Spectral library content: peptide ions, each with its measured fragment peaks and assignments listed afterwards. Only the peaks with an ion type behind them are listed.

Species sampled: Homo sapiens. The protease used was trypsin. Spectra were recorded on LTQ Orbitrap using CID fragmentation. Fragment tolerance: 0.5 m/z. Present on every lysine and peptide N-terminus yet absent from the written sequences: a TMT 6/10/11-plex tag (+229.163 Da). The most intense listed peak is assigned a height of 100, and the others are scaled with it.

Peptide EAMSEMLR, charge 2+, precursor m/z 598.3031
```
1022.34  6% [b7+ 13C],
1021.46  34% [b7+],
908.49  66% [b6+],
837.58  41% [y7+],
777.48  100% [b5+],
766.23  7% [y6+],
759.38  10% [b5-H2O+],
648.28  10% [b4+],
635.22  6% [y5+],
589.30  66% [p-H2O++],
562.20  5% [b3+ 13C],
561.15  18% [b3+],
430.24  12% [b2+],
419.28  60% [y3+],
359.19  17% [b1+],
331.09  12% [a1+],
271.17  8% [y2-NH3+],
175.04  10% [y1+]
```
Assignment confidence: 99%